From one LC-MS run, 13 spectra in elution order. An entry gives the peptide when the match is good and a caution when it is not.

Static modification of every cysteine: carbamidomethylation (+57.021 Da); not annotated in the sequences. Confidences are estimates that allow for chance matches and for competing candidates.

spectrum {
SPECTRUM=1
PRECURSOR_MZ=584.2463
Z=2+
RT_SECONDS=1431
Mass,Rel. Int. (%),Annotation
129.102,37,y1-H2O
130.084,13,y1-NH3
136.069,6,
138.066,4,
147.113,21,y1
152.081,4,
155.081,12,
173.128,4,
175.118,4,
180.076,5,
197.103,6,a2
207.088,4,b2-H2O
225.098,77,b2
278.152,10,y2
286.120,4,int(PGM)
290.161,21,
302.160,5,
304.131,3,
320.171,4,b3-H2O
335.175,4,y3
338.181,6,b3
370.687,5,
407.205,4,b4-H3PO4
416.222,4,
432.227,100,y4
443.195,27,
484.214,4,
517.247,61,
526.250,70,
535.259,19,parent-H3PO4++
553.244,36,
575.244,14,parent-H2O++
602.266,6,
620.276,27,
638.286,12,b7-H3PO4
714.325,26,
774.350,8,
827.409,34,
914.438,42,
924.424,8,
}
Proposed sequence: HSLS[Phospho]GSSPGMK (prob. 60%); else HSLSGSS[Phospho]PGMK (prob. 25%); else HSLSGS[Phospho]SPGMK (prob. 10%)
Positional isomers that this scan does not fully resolve.
Source protein: Serine/arginine repetitive matrix protein 2 (SRRM2, Q9UQ35) | Residues: 1457-1467

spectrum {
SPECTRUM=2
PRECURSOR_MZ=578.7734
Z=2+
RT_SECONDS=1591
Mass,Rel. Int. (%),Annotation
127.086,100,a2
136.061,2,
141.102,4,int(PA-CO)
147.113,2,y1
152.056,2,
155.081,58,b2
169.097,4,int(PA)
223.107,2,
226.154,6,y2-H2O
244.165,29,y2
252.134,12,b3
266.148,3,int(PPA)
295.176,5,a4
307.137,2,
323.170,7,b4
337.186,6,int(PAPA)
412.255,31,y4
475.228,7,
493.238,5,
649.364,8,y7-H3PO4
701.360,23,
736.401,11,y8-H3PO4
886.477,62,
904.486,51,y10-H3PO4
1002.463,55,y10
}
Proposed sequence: GPPASS[Phospho]PAPAPK (prob. 90%); else GPPAS[Phospho]SPAPAPK (prob. 5%)
Positional isomers that this scan does not fully resolve.
Elemental formula: C48H78N13O18P | Calculated monoisotopic mass: 1155.5325 Da | Matched intensity: 79% | Source protein: Zyxin (ZYX, Q15942) | Residues: 254-265

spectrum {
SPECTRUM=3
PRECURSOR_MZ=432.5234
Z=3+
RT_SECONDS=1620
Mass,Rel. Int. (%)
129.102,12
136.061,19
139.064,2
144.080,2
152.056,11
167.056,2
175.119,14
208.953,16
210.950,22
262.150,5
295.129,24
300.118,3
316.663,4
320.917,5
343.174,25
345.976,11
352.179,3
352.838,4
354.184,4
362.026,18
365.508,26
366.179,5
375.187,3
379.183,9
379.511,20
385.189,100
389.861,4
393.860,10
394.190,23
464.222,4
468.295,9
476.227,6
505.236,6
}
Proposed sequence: no peptide assigned

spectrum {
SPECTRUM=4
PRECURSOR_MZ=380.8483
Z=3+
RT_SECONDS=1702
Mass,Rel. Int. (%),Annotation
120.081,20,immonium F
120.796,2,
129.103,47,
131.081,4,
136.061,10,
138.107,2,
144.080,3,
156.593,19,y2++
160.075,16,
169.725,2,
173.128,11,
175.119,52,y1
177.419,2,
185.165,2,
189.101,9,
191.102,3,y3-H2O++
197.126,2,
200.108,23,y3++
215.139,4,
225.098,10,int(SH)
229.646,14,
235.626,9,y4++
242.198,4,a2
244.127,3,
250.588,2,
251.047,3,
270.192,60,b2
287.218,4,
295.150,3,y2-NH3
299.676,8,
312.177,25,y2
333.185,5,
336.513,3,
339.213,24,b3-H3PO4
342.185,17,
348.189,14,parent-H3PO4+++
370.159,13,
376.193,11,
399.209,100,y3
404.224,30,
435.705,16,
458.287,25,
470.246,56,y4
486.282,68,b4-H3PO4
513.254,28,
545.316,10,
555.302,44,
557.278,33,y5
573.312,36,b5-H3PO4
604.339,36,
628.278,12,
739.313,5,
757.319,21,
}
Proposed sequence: RIS[Phospho]FSASHR (prob. 99%)
Elemental formula: C45H74N17O16P | Calculated monoisotopic mass: 1139.5237 Da | Matched intensity: 57% | Source protein: 6-pyruvoyl tetrahydrobiopterin synthase (PTS, Q03393) | Residues: 17-25

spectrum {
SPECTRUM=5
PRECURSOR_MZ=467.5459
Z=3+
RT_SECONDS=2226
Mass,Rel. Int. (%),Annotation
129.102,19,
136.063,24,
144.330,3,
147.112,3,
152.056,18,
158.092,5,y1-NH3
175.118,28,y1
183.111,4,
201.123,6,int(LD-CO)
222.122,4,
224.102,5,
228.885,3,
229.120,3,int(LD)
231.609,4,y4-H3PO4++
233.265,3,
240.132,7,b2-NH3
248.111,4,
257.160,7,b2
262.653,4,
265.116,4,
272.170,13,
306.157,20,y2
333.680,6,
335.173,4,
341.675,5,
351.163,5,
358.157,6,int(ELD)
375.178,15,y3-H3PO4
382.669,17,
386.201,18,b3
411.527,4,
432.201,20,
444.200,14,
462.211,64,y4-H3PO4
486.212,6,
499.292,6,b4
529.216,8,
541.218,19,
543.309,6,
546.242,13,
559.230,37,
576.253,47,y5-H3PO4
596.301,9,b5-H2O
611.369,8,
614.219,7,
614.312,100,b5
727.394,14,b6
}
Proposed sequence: KQELDLNSS[Phospho]MR (prob. 90%); else KQELDLNS[Phospho]SMR (prob. 10%)
Positional isomers that this scan does not fully resolve.
Elemental formula: C53H94N17O23PS | Calculated monoisotopic mass: 1399.6167 Da | Matched intensity: 55% | Source protein: Protein PALS1 (PALS1, Q8N3R9) | Residues: 76-86

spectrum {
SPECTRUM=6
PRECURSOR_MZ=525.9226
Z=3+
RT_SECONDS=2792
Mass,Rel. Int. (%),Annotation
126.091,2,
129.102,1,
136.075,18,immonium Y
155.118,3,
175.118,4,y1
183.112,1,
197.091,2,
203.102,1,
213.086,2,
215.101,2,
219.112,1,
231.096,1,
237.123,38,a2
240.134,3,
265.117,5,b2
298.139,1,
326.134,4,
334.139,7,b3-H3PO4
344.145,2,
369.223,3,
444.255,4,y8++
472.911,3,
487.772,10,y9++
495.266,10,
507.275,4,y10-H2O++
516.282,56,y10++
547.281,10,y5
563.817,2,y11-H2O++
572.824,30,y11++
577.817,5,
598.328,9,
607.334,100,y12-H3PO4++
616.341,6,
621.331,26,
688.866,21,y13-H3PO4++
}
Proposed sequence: TYS[Phospho]LGSALRPSTSR (prob. 99%)
Elemental formula: C63H107N20O25P | Calculated monoisotopic mass: 1574.7454 Da | Matched intensity: 78% | Source protein: Vimentin (VIM, P08670) | Residues: 37-50

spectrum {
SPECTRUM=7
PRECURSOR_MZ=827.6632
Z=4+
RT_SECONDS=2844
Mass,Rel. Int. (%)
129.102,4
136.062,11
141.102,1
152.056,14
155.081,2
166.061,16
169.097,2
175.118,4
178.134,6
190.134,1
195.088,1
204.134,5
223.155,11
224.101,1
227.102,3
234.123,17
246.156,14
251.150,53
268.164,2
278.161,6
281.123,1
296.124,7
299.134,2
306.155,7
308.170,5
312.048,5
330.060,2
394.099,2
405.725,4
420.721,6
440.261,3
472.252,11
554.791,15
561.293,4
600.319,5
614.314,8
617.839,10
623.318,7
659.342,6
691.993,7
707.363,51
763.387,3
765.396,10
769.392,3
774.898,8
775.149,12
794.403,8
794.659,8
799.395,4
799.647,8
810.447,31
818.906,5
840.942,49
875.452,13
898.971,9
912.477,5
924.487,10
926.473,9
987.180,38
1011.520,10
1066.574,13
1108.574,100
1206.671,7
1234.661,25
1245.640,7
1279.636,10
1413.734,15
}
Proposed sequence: no confident match

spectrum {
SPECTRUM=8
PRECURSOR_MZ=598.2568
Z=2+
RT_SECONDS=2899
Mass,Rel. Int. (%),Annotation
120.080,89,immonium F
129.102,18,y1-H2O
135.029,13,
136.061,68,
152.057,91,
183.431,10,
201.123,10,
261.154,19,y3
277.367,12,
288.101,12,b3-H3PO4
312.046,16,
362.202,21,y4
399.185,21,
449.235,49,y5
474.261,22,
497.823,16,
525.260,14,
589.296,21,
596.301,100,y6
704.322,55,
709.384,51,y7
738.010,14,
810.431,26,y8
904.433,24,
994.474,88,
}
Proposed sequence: MS[Phospho]STIFSTGGK (prob. 85%); else MSS[Phospho]TIFSTGGK (prob. 10%)
Positional isomers that this scan does not fully resolve.
Elemental formula: C47H79N12O20PS | Calculated monoisotopic mass: 1194.4992 Da | Matched intensity: 44% | Source protein: Serine/threonine-protein kinase PAK 2 (PAK2, Q13177) | Residues: 18-28

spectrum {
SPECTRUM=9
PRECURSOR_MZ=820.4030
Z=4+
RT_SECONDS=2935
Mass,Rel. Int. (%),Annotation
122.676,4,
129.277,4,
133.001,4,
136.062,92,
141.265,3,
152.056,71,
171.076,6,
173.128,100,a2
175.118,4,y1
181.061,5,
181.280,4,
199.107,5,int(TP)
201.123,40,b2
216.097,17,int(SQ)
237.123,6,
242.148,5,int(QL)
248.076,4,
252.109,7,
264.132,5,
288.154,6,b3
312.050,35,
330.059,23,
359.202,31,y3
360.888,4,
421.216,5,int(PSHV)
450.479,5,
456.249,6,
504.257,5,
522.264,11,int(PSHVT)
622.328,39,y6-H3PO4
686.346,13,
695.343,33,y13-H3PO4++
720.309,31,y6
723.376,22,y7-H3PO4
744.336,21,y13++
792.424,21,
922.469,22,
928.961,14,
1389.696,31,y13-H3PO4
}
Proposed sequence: SLSQGTQLPSHVTPTTGVPTMSLHTPPS[Phospho]PSR (prob. 60%)

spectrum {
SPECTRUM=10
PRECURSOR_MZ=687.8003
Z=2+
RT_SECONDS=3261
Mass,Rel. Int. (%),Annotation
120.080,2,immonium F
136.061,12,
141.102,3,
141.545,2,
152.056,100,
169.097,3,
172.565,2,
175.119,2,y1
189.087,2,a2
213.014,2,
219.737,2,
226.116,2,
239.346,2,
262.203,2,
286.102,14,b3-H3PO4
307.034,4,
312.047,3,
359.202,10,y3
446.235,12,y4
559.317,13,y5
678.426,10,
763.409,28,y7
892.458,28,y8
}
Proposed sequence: SES[Phospho]VEGFLSPSR (prob. 55%); else S[Phospho]ESVEGFLSPSR (prob. 45%)
Positional isomers that this scan does not fully resolve.
Source protein: Calmodulin-regulated spectrin-associated protein 2 (CAMSAP2, Q08AD1) | Residues: 1311-1322

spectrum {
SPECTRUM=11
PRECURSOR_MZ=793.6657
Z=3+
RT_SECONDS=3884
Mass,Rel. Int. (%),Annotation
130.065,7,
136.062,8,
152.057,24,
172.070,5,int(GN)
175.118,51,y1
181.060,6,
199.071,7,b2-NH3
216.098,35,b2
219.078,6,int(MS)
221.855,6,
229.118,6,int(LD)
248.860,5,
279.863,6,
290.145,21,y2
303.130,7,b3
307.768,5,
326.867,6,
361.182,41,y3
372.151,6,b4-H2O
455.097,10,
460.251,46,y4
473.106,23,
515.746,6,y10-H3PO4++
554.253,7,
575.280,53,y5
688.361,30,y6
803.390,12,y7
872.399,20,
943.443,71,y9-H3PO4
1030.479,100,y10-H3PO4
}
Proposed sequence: SQSSSLLDMGNMSAS[Phospho]DLDVADR (prob. 99%)
Elemental formula: C90H152N27O42PS2 | Calculated monoisotopic mass: 2377.9767 Da | Matched intensity: 79% | Source protein: Exocyst complex component 1 (EXOC1, Q9NV70) | Residues: 487-508

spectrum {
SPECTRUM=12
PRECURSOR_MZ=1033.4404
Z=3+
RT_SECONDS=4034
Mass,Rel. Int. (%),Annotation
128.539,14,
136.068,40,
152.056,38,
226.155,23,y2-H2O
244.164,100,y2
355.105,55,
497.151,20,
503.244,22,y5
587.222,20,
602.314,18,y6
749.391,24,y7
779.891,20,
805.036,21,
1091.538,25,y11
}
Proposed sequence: ESGY[Phospho]YSSPEPSESGELLDAGDVFVSGDPK (prob. 20%); else ESGYY[Phospho]SSPEPSESGELLDAGDVFVSGDPK (prob. 20%); else ESGYYSS[Phospho]PEPSESGELLDAGDVFVSGDPK (prob. 10%)
Positional isomers that this scan does not fully resolve.

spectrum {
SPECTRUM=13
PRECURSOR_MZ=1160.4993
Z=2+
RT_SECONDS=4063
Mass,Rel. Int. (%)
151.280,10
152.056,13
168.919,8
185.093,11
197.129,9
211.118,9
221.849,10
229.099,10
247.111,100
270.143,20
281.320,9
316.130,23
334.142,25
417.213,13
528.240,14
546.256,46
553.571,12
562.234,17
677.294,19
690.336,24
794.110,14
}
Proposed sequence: no reliable match

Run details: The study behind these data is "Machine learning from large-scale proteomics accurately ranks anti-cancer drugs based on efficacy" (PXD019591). The sample was taken from Homo sapiens. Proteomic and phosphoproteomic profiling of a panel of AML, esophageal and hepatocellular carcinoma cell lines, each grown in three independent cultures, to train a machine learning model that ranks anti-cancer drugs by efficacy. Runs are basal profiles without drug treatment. Enzyme: trypsin. Instrument of acquisition: Q Exactive Plus.